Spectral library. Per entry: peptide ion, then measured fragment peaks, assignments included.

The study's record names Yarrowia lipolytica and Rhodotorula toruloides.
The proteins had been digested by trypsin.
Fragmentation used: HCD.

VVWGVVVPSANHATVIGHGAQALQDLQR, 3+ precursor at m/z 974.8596
121.3928 | 20;
121.4028 | 17;
159.0904 | 74 <imm W>;
171.1478 | 41 <a2+>;
199.1429 | 24 <b2+>;
244.1069 | 35 <int. WG>;
256.1641 | 23 <int. GVV>;
343.1751 | 77 <int. VWG>;
355.2328 | 30 <int. GVVV>;
414.2498 | 35 <a4+>;
416.2606 | 25 <y3+>;
442.2432 | 182 <b4+>;
454.3035 | 23;
496.2919 | 29;
513.3176 | 44 <a5+>;
541.3116 | 141 <b5+>;
578.2692 | 17 <int. PSANHA>;
595.3580 | 18;
612.3817 | 24 <a6+>;
640.3788 | 115 <b6+>;
728.7117 | 36;
739.4468 | 33 <b7+>;
907.9750 | 30 <y17++>;
908.8137 | 45 <y26+++>;
1000.5222 | 23 <y19++>;
1044.0391 | 42 <y20++>;
1083.5580 | 44 <y21-H2O++>;
1084.0497 | 70 <y21-NH3++>;
1092.5637 | 999 <y21++>;
1099.5784 | 55 <y10+>;
1133.0841 | 18 <y22-H2O++>;
1142.0972 | 323 <y22++>;
1183.1246 | 31 <y23-NH3++>;
1191.6315 | 304 <y23++>;
1241.1716 | 51 <y24++>;
1269.6774 | 138 <y25++>;
1293.6593 | 72 <y12+>;
1362.7126 | 77 <y26++>;
1406.7412 | 53 <y13+>;
1606.8505 | 27 <y15+>
ID confidence: very high, 99%